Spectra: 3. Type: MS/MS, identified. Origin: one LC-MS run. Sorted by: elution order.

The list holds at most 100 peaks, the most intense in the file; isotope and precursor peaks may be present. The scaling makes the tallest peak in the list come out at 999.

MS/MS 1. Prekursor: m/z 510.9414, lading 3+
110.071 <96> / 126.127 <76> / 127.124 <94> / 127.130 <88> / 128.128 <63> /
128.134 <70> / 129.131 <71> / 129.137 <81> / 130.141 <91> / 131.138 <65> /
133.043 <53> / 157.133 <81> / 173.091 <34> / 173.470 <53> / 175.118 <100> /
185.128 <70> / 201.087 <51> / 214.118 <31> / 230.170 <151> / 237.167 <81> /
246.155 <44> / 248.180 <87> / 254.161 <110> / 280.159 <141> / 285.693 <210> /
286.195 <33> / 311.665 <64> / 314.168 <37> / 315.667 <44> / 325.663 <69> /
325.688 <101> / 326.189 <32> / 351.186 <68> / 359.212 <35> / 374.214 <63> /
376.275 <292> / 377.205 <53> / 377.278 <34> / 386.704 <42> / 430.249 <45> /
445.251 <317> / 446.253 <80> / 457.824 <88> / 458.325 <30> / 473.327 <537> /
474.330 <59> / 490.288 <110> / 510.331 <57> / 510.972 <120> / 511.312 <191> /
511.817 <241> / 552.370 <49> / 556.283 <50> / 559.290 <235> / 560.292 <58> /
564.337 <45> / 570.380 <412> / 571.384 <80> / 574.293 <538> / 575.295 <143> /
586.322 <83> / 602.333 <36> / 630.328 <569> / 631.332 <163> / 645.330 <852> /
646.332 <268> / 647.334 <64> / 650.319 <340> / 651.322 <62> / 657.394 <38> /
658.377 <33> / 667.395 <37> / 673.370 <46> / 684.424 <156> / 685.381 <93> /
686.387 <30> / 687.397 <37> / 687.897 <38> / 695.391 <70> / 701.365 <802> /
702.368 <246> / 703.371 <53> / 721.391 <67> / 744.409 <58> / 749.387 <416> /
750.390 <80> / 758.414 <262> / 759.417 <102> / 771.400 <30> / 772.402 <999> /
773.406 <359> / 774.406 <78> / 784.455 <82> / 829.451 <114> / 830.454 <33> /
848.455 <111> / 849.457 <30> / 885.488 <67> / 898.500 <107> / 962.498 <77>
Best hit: (tmt)-EAEAAALAEAQAR selected as M+1 (confidence 99%)
Identified fragments: reporter ion = 126.127 | reporter ion = 127.124 | reporter ion = 127.130 | reporter ion = 128.128 | reporter ion = 128.134 | reporter ion = 129.131 | reporter ion = 129.137 | reporter ion = 130.141 | reporter ion = 131.138 | int(AL-CO) = 157.133 | int(AE-CO) = 173.091 | y1 = 175.118 | int(AL) = 185.128 | int(AE) = 201.087 | int(AAA) = 214.118 | cleaved tag = 230.170 | y2 = 246.155 | int(LAE) = 314.168 | b1 = 359.212 | y3 = 374.214 | b2 = 430.249 | y4 = 445.251 | y4 iso1 = 446.253 | y5-H2O = 556.283 | b3 = 559.290 | b3 iso1 = 560.292 | y5 = 574.293 | y5 iso1 = 575.295 | a4 = 602.333 | b4 = 630.328 | b4 iso1 = 631.332 | y6 = 645.330 | y6 iso1 = 646.332 | y6 iso2 = 647.334 | a5 = 673.370 | b5 = 701.365 | b5 iso1 = 702.368 | b5 iso2 = 703.371 | a6 = 744.409 | y7 = 758.414 | y7 iso1 = 759.417 | b6 = 772.402 | b6 iso1 = 773.406 | b6 iso2 = 774.406 | y8 = 829.451 | y8 iso1 = 830.454 | b7 = 885.488

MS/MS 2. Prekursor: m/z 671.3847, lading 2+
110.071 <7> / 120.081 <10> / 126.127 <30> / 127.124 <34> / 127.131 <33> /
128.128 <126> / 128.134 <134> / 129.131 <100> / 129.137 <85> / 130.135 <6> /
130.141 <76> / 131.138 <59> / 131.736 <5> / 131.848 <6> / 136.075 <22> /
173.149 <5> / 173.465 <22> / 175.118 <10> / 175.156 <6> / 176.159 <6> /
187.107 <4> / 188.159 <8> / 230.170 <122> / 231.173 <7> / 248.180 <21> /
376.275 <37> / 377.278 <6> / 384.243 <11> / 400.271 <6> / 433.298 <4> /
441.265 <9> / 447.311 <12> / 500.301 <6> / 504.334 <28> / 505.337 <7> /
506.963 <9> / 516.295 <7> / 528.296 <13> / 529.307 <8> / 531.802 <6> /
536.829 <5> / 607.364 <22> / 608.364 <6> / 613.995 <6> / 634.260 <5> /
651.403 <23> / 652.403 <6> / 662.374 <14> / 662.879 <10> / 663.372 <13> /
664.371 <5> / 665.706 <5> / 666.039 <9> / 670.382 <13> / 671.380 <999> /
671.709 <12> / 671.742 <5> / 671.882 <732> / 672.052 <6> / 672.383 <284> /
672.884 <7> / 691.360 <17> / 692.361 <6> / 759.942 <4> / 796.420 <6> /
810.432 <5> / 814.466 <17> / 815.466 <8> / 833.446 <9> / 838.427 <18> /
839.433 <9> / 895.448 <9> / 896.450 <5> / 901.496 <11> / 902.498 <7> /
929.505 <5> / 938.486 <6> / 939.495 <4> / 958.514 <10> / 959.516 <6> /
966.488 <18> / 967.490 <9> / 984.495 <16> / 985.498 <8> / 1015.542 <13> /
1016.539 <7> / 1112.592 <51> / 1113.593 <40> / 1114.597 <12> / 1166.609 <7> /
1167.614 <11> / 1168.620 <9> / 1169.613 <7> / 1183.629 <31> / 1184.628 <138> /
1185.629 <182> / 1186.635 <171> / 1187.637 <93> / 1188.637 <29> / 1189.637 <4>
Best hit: (tmt)-PGGSYFGAK(tmt) (confidence 90%)
Identified fragments: immonium F = 120.081 | reporter ion = 126.127 | reporter ion = 127.124 | reporter ion = 127.131 | reporter ion = 128.128 | reporter ion = 128.134 | reporter ion = 129.131 | reporter ion = 129.137 | reporter ion = 130.135 | reporter ion = 130.141 | reporter ion = 131.138 | immonium Y = 136.075 | cleaved tag = 230.170 | cleaved tag iso1 = 231.173 | y1 = 376.275 | y1 iso1 = 377.278 | b2 = 384.243 | b3 = 441.265 | y2 = 447.311 | a4 = 500.301 | y3 = 504.334 | y3 iso1 = 505.337 | b4 = 528.296 | y4 = 651.403 | y4 iso1 = 652.403 | p-H2O²⁺ = 662.374 | p-H2O²⁺ iso1 = 662.879 | p²⁺ = 671.380 | p²⁺ iso1 = 671.882 | p²⁺ iso2 = 672.383 | p²⁺ iso3 = 672.884 | b5 = 691.360 | b5 iso1 = 692.361 | a6 = 810.432 | y5 = 814.466 | y5 iso1 = 815.466 | b6 = 838.427 | b6 iso1 = 839.433 | b7 = 895.448 | b7 iso1 = 896.450 | y6 = 901.496 | y6 iso1 = 902.498 | a8 = 938.486 | a8 iso1 = 939.495 | y7 = 958.514 | y7 iso1 = 959.516 | b8 = 966.488 | b8 iso1 = 967.490 | y8 = 1015.542 | y8 iso1 = 1016.539

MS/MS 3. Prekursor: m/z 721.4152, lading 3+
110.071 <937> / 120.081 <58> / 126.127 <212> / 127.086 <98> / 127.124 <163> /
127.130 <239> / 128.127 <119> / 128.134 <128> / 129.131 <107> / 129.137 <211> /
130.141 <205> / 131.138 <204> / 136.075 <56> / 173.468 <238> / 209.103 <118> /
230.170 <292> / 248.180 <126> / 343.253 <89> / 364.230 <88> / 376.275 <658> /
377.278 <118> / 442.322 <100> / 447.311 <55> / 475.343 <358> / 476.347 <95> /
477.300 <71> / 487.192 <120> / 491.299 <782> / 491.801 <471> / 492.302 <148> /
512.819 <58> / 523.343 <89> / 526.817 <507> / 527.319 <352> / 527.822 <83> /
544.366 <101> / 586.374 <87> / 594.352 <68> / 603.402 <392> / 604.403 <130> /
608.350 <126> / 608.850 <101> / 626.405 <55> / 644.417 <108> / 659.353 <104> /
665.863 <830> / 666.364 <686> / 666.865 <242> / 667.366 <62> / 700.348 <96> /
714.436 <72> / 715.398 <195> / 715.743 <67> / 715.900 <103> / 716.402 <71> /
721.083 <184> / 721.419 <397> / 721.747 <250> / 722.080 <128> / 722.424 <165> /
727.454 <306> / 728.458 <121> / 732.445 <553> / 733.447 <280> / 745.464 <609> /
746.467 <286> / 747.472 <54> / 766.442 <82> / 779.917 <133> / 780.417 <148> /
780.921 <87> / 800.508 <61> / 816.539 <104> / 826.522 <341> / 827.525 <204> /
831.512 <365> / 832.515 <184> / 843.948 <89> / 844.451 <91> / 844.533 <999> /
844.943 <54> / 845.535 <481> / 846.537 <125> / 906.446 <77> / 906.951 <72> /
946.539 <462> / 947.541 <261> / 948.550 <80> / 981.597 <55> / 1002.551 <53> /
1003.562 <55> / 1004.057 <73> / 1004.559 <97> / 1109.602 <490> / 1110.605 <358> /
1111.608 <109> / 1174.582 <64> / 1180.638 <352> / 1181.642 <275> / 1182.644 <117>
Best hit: (tmt)-LVTTTVHAYDVEQVK(tmt) selected as M+1 (confidence 99%)
Identified fragments: immonium H = 110.071 | reporter ion = 126.127 | reporter ion = 127.124 | reporter ion = 127.130 | reporter ion = 128.127 | reporter ion = 128.134 | reporter ion = 129.131 | reporter ion = 129.137 | reporter ion = 130.141 | reporter ion = 131.138 | immonium Y = 136.075 | int(HA) = 209.103 | cleaved tag = 230.170 | b1 = 343.253 | y1 = 376.275 | y1 iso1 = 377.278 | b2 = 442.322 | y2 = 475.343 | y2 iso1 = 476.347 | int(HAYD) = 487.192 | b7²⁺ = 491.299 | b7²⁺ iso1 = 491.801 | b7²⁺ iso2 = 492.302 | b8²⁺ = 526.817 | b8²⁺ iso1 = 527.319 | b8²⁺ iso2 = 527.822 | y3-NH3 = 586.374 | y3 = 603.402 | y3 iso1 = 604.403 | b9²⁺ = 608.350 | b9²⁺ iso1 = 608.850 | b4-H2O = 626.405 | b4 = 644.417 | y9²⁺ = 659.353 | b10²⁺ = 665.863 | b10²⁺ iso1 = 666.364 | b10²⁺ iso2 = 666.865 | b10²⁺ iso3 = 667.366 | y4-H2O = 714.436 | b11²⁺ = 715.398 | b11²⁺ iso1 = 715.900 | b11²⁺ iso2 = 716.402 | p³⁺ = 721.083 | p³⁺ iso1 = 721.419 | p³⁺ iso2 = 721.747 | p³⁺ iso3 = 722.080 | b5-H2O = 727.454 | b5-H2O iso1 = 728.458 | y4 = 732.445 | y4 iso1 = 733.447 | b5 = 745.464 | b5 iso1 = 746.467 | b5 iso2 = 747.472 | b12²⁺ = 779.917 | b12²⁺ iso1 = 780.417 | b12²⁺ iso2 = 780.921 | a6 = 816.539 | b6-H2O = 826.522 | b6-H2O iso1 = 827.525 | y5 = 831.512 | y5 iso1 = 832.515 | b13²⁺ = 843.948 | b13²⁺ iso1 = 844.451 | b6 = 844.533 | b6 iso1 = 845.535 | b6 iso2 = 846.537 | y6 = 946.539 | y6 iso1 = 947.541 | y6 iso2 = 948.550 | b7 = 981.597 | y7 = 1109.602 | y7 iso1 = 1110.605 | y7 iso2 = 1111.608 | y8 = 1180.638 | y8 iso1 = 1181.642 | y8 iso2 = 1182.644

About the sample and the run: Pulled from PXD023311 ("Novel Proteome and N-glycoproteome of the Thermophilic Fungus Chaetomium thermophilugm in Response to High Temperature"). The sample analysed here came from Thermochaetoides thermophila. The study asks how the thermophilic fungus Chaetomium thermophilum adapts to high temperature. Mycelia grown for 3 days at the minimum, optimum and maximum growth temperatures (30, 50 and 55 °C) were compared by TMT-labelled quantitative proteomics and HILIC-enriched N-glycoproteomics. Proteolytic enzyme: trypsin. The mass spectrometer used was Q Exactive Plus, with HCD as the fragmentation method.